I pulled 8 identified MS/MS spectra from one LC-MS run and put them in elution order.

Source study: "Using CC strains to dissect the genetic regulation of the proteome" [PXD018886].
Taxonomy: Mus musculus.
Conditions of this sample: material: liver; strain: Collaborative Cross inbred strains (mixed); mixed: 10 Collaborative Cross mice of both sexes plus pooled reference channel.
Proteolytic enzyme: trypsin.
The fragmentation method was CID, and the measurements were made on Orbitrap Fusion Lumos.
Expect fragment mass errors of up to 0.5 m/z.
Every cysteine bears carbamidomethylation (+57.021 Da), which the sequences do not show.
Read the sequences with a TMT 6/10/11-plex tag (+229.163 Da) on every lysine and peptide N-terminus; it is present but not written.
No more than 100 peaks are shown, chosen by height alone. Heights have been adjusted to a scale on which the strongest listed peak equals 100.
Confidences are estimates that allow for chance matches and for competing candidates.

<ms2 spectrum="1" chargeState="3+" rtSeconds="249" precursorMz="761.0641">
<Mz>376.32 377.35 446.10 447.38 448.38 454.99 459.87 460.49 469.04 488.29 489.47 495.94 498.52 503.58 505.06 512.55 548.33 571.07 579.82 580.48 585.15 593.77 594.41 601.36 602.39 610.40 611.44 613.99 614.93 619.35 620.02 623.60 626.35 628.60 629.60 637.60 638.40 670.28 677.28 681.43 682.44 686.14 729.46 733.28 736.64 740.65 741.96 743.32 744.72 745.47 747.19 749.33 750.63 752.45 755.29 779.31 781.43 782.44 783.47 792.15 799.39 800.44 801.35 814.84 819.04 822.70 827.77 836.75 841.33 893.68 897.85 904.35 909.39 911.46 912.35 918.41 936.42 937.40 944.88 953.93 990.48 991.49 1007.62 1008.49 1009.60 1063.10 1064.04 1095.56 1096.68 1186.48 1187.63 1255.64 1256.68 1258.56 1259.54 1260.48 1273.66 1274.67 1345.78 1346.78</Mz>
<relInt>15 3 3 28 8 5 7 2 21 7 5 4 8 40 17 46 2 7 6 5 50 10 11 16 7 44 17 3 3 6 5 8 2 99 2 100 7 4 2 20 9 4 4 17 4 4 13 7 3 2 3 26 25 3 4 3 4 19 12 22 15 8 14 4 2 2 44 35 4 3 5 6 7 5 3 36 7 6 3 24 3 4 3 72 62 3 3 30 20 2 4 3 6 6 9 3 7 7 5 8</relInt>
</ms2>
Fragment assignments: 376.32: y1; 447.38: y2; 610.40: y3; 681.43: y4; 782.44: y5; 911.46: y6; 1008.49: y7; 505.06: y7++; 1095.56: y8; 548.33: y8++; 1345.78: y10; 741.96: y11++; 488.29: b2; 601.36: b3; 799.39: b5; 936.42: b6; 469.04: b6++; 512.55: b7++; 593.77: b8++; 1273.66: b9; 637.60: b9++; 750.63: b11++; 801.35: b12++; 836.75: b13++; 918.41: b14++; 953.93: b15++; 781.43: b5-H2O; 1255.64: b9-H2O; 628.60: b9-H2O++; 792.15: b12-H2O++ or y12++; 377.35: y1 M+1; 448.38: y2 M+1; 602.39: b3 M+1; 611.44: y3 M+1; 682.44: y4 M+1; 783.47: y5 M+1; 800.44: b5 M+1; 912.35: y6 M+1; 1096.68: y8 M+1; 1274.67: b9 M+1
Proposed peptide: EEIPTHSYSPETAYAK
Chance of being right: 99%
Theoretical neutral mass: 2280.1680 Da
Precursor error: +1.1 ppm

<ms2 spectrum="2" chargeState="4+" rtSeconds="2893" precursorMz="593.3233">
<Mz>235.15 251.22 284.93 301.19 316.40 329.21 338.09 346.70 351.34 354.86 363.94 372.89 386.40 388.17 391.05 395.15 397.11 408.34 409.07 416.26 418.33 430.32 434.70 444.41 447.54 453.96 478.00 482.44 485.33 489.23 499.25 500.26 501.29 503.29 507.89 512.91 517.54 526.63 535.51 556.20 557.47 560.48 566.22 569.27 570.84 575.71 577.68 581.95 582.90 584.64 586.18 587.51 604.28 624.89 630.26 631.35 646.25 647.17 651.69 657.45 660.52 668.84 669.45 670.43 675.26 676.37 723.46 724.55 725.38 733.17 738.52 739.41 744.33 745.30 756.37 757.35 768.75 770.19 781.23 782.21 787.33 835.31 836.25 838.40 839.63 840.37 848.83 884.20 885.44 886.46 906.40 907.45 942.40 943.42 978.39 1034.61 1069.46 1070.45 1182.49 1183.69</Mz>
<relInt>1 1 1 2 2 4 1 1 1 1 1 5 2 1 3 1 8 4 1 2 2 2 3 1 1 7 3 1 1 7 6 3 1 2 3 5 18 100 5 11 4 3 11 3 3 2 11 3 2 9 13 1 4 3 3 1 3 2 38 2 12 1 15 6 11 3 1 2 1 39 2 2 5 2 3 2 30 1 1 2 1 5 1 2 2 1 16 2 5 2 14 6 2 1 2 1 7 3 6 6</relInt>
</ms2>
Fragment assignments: 499.25: y4; 526.63: y9++; 651.69: y11++; 733.17: y12++; 768.75: y13++; 848.83: y14++; 566.22: y14+++; 604.28: b3; 675.26: b4; 835.31: b5; 906.40: b6; 1069.46: b7; 1182.49: b8; 660.52: b9++; 517.54: y9-H2O++; 676.37: b4 M+1; 836.25: b5 M+1; 907.45: b6 M+1; 1070.45: b7 M+1
Proposed peptide: WSTACAYLHPVLSRPNLR
Chance of being right: 99%
Theoretical neutral mass: 2369.2629 Da
Precursor error: +0.5 ppm

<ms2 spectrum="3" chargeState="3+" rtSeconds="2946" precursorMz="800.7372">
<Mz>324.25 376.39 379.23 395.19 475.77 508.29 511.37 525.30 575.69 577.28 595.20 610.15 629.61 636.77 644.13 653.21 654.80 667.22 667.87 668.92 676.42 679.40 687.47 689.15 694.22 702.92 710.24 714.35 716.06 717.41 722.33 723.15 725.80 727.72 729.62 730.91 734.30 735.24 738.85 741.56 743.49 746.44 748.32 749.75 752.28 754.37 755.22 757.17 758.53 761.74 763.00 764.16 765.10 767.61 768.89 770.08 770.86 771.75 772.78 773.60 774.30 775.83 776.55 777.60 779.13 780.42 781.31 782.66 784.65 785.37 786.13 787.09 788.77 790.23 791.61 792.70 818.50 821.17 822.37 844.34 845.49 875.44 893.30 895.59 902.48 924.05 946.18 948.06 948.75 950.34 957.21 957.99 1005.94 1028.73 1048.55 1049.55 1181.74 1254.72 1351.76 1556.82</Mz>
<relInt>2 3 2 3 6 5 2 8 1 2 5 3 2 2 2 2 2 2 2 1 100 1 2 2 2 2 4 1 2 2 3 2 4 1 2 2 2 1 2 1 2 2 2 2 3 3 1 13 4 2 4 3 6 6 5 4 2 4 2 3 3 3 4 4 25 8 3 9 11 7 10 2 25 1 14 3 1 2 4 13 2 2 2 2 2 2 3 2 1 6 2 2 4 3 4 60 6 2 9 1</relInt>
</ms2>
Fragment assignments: 757.17: y7; 379.23: y7++; 844.34: y8; 1351.76: y13; 676.42: y13++; 725.80: y14++; 754.37: y15++; 610.15: b3; 893.30: b5; 950.34: b6; 1049.55: b7; 722.33: b11++; 779.13: b12++; 822.37: b13++; 1005.94: b17++; 845.49: y8 M+1
Proposed peptide: YGCPWGVPPEAISPGNVQSR
Chance of being right: 90%
Theoretical neutral mass: 2399.1895 Da
Precursor error: +0.1 ppm

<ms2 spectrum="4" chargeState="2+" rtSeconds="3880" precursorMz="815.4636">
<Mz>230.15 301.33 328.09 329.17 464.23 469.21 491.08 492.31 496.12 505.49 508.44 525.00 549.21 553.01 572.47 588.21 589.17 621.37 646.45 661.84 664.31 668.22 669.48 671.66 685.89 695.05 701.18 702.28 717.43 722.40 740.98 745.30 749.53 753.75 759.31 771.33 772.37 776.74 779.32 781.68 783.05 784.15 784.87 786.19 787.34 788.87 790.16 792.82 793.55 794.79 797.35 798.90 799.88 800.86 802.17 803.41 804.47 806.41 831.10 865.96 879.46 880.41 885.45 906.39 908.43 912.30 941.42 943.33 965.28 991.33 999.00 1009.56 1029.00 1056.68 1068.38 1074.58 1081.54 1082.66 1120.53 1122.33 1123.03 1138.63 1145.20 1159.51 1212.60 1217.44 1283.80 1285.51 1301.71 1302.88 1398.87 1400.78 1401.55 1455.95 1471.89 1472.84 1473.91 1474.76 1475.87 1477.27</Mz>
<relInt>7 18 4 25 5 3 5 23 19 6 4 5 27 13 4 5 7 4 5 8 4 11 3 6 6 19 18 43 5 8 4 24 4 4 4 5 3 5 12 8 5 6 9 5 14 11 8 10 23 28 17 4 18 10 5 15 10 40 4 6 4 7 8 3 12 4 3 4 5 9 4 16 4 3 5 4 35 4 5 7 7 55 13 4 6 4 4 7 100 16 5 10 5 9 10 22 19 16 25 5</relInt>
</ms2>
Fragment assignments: 621.37: y5; 722.40: y6; 885.45: y7; 1081.54: y9; 1138.63: y10; 1301.71: y11; 329.17: b1; 492.31: b2; 549.21: b3; 646.45: b4; 745.30: b5; 908.43: b6; 1009.56: b7; 1398.87: b10; 328.09: y3-NH3; 1120.53: y10-H2O; 301.33: a1; 464.23: a2; 717.43: a5; 806.41: prec-H2O++; 1082.66: y9 M+1; 1302.88: y11 M+1
Proposed peptide: VYGPVYTLYLGR
Chance of being right: 99%
Theoretical neutral mass: 1628.9129 Da
Precursor error: -0.2 ppm

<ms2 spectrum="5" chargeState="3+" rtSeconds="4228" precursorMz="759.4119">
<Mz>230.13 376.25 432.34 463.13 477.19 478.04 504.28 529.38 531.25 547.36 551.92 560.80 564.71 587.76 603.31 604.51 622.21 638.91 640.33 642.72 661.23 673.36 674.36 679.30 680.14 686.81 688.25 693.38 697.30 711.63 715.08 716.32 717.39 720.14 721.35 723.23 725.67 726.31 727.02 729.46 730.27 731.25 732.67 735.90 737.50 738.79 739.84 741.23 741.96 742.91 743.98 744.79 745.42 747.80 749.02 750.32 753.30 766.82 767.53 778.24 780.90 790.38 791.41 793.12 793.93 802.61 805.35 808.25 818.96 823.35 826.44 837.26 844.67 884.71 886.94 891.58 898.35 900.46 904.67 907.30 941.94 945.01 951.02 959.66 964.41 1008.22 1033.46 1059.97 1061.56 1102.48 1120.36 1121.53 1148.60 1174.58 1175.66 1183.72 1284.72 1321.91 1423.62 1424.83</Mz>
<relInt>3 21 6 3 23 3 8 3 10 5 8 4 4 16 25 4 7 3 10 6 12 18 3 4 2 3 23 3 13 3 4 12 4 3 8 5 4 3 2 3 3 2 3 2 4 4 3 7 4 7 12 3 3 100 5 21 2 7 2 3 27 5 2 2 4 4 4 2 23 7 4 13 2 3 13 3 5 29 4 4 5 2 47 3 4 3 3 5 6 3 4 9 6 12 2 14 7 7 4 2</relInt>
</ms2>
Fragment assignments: 376.25: y1; 477.19: y2; 640.33: y3; 697.30: y4; 826.44: y5; 1102.48: y7; 551.92: y7++; 432.34: b2; 673.36: b4; 1061.56: b7; 531.25: b7++; 1174.58: b8; 587.76: b8++; 661.23: b9++; 790.38: b11++; 818.96: b12++; 900.46: b13++; 951.02: b14++; 679.30: y4-H2O; 478.04: y2 M+1; 674.36: b4 M+1; 680.14: y4-H2O M+1; 1175.66: b8 M+1
Proposed peptide: TTQIPQYLFEEGYTK
Chance of being right: 99%
Theoretical neutral mass: 2275.2142 Da
Precursor error: -0.1 ppm

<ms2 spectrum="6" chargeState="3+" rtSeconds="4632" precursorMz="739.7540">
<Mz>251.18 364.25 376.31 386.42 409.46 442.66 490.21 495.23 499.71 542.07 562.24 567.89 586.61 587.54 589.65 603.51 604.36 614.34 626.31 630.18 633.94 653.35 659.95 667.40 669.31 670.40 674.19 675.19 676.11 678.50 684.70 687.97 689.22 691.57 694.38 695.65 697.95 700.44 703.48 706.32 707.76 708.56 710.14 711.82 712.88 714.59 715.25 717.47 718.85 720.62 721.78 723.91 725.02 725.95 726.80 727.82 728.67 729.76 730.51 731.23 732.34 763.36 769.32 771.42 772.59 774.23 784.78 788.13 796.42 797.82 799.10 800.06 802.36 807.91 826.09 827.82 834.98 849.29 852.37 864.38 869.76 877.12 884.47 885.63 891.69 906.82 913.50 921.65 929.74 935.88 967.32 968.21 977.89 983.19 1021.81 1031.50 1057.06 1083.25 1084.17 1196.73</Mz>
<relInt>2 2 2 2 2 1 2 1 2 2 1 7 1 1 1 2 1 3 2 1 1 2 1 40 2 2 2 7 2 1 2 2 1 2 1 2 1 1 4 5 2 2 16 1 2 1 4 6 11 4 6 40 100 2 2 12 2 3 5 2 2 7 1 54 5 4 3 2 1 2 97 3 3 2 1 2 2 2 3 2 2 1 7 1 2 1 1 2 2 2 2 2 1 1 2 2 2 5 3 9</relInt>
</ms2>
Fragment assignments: 376.31: y1; 490.21: y2; 771.42: y5; 884.47: y6; 567.89: y8++; 675.19: b4; 1196.73: b9; 667.40: b10++; 864.38: b14++; 921.65: b15++; 799.10: b13-H2O++; 723.91: b11++ or y11++; 676.11: b4 M+1; 772.59: y5 M+1; 885.63: y6 M+1
Proposed peptide: CGVEPPVDIHLPALNK
Chance of being right: 99%
Theoretical neutral mass: 2216.2393 Da
Precursor error: +0.4 ppm

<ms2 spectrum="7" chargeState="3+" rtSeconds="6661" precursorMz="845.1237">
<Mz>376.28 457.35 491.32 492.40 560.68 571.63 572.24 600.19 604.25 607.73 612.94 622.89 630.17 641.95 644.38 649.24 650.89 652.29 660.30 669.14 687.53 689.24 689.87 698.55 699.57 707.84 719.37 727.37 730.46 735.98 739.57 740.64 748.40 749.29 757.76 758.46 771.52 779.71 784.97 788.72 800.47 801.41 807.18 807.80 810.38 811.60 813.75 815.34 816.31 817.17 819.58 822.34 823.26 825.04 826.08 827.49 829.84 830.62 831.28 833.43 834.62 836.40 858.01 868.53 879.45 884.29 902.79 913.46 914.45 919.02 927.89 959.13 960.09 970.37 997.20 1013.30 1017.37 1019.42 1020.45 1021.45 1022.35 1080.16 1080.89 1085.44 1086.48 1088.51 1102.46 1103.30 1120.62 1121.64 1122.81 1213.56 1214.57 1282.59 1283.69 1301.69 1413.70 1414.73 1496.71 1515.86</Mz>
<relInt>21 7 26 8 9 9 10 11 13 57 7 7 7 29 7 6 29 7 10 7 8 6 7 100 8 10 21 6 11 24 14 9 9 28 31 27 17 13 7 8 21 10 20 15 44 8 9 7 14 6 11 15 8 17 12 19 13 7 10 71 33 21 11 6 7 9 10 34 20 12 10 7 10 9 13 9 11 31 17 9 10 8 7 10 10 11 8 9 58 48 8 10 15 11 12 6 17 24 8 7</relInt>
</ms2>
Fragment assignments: 376.28: y1; 491.32: y2; 604.25: y3; 719.37: y4; 833.43: y5; 1019.42: y6; 1120.62: y7; 800.47: b5; 913.46: b6; 1213.56: b10; 607.73: b10++; 650.89: b11++; 1413.70: b12; 707.84: b12++; 757.76: b13++; 815.34: y5-H2O; 641.95: b11-H2O++; 698.55: b12-H2O++; 492.40: y2 M+1; 801.41: b5 M+1; 834.62: y5 M+1; 914.45: b6 M+1; 1020.45: y6 M+1; 1121.64: y7 M+1
Proposed peptide: EIQSLLGDGASITWNDLDK
Chance of being right: 99%
Theoretical neutral mass: 2532.3477 Da
Precursor error: +0.6 ppm

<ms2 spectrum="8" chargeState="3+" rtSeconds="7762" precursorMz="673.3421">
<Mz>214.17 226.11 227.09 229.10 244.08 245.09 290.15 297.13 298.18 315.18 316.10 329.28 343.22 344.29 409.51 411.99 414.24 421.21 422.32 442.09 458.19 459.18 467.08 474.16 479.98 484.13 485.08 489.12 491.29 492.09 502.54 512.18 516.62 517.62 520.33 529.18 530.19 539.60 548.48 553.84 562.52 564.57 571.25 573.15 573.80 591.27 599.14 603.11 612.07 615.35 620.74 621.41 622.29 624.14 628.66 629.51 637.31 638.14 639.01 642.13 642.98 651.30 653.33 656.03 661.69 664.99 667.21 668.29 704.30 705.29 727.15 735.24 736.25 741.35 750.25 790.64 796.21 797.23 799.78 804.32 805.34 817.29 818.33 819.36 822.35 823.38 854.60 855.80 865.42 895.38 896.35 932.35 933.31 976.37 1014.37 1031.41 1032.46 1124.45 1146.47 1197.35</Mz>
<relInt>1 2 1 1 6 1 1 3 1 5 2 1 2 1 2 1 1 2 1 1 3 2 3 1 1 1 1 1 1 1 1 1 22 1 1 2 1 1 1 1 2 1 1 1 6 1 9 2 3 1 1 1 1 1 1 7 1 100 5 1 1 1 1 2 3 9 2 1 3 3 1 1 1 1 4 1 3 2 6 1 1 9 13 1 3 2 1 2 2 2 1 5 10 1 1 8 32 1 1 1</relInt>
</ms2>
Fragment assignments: 421.21: y3; 796.21: y6; 599.14: y10++; 822.35: b5; 562.52: b8++; 612.07: b9++; 315.18: a1; 422.32: y3 M+1; 823.38: b5 M+1
Proposed peptide: LMFNSPGFVEFVMDR
Chance of being right: 90%
Theoretical neutral mass: 2017.0004 Da
Precursor error: +2.0 ppm